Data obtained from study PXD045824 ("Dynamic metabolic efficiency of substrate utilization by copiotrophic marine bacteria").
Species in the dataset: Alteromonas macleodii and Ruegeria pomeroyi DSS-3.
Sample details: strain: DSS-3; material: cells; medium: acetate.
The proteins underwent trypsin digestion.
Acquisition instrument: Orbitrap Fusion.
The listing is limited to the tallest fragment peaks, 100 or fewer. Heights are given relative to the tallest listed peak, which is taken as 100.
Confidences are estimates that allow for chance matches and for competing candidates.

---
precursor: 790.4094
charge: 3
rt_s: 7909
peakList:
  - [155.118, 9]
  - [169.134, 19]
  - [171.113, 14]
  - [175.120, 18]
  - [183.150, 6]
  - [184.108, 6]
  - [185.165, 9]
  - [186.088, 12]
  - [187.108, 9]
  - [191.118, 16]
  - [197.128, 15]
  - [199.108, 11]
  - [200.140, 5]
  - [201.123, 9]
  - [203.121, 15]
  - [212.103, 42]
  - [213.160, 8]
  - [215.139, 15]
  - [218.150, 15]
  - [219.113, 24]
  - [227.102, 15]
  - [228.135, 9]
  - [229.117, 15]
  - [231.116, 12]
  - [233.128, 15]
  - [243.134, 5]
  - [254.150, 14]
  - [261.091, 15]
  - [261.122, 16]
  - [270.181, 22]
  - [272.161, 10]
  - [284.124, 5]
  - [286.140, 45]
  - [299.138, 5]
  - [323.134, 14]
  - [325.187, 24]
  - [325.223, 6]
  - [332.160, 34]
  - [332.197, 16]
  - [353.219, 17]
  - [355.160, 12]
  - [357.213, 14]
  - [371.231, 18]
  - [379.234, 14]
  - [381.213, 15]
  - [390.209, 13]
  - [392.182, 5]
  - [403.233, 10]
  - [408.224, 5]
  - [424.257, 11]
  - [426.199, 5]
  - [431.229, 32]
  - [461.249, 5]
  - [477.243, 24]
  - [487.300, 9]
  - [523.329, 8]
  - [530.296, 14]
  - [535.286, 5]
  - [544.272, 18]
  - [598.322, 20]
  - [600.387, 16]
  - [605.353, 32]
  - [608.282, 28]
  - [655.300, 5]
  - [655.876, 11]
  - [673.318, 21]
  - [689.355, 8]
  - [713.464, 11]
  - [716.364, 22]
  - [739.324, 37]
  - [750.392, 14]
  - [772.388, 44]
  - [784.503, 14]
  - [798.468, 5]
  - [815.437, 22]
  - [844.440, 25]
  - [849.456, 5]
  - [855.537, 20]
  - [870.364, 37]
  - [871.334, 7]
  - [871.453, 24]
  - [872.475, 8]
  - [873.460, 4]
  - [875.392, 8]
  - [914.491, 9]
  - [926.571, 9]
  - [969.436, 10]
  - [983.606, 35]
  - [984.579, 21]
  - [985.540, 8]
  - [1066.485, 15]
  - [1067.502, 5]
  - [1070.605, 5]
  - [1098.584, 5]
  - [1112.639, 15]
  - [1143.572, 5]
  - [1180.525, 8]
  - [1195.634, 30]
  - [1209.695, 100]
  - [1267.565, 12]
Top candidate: LGDVPYAVVMEPNLVVEYYAK
Confidence in the match: 0.99
Alternatives: -
Formula: C111H169N23O32S
Backbone bonds with an ion: 13 of 20
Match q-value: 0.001
Protein match: Small ribosomal subunit protein uS4 (rpsD, Q5LNM2)
Position in protein: 185-205
Species: Ruegeria pomeroyi
Specificity: one end was not made by the enzyme
Stretches of unproven order: L1-G2, V4-A7, M10-E11, N13-L14, A20-K21
Interpreted peaks: y2 (218.150), y3 (381.213), y4 (544.272), y5 (673.318), y6 (772.388), y7 (871.453), y9 (1098.584), y10 (1195.634), y10(2+) (598.322), b2 (171.113), b3 (286.140), b7 (716.364), b8 (815.437), b9 (914.491), y2-H2O (200.140), y2-NH3 (201.123), int(AVV) (270.181), int(PNL) (325.187), int(PYA) (332.160), int(VEY) (392.182), int(PNLV) (424.257), int(VPYA) (431.229), int(PYAVV) (530.296)